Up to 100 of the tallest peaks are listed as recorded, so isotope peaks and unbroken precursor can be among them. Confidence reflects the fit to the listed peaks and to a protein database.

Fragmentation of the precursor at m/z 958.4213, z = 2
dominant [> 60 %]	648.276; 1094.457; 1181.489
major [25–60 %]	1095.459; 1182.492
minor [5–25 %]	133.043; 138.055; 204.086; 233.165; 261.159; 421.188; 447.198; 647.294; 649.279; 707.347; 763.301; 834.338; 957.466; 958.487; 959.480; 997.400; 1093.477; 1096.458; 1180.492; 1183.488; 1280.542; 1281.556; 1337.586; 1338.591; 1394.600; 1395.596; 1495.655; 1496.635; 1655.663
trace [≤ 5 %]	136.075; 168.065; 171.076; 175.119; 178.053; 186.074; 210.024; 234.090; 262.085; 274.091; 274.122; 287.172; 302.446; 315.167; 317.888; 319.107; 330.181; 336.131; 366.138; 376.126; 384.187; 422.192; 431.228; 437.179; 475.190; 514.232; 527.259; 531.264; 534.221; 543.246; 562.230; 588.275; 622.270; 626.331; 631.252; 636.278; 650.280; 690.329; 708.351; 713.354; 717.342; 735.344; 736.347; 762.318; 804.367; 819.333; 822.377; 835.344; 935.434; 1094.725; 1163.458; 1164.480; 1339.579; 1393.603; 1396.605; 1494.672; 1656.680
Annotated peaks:
175.119  y(1)
648.276  y(5)
763.301  y(6)
834.338  y(7)
997.400  y(8)
1094.457  y(9)
1181.489  y(10)
1280.542  y(11)
1337.586  y(12)
1394.600  y(13)
1495.655  y(14)
1655.663  y(15)
261.159  b(2)
421.188  b(3)
636.278  b(6)
735.344  b(7)
822.377  b(8)
631.252  y(5)-NH3
1163.458  y(10)-H2O
819.333  y(15)-H2O 2+
717.342  b(7)-H2O
804.367  b(8)-H2O
233.165  a(2)
707.347  a(7)
234.090  internal-C(+57.02)T-CO
262.085  internal-C(+57.02)T
274.122  internal-LC(+57.02)
315.167  internal-TGGV
319.107  internal-C(+57.02)TG
376.126  internal-C(+57.02)TGG
133.043  Imm-C(cam)
136.075  Imm-Y
422.192  b(3) isotope
649.279  y(5) isotope
650.280  y(5) 2nd isotope
708.351  a(7) isotope
736.347  b(7) isotope
835.344  y(7) isotope
1095.459  y(9) isotope
1096.458  y(9) 2nd isotope
1182.492  y(10) isotope
1183.488  y(10) 2nd isotope
1281.556  y(11) isotope
1338.591  y(12) isotope
1395.596  y(13) isotope
1396.605  y(13) 2nd isotope
1656.680  y(15) isotope
Top candidate: FLC(+57.02)TGGVSPYADPN(+0.98)TC(+57.02)R
Certainty: 90%
Alternative assignments: none
Molecular formula: C81H122N22O28S2
Calculated monoisotopic mass: 1914.8240 Da
Error: +2.1 ppm
Share of listed intensity explained: 76%
Bond coverage: 12 of 16
From protein: Complement factor B (CFB, P00751)
Residues: 680-696

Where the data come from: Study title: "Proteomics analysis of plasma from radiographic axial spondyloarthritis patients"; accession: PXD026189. Species: Homo sapiens. Sample conditions: material: depleted plasma; treatment: adalimumab; clinical group: axial spondyloarthritis, non-responder. Enzyme used for proteolysis: trypsin. The data come from Q Exactive HF.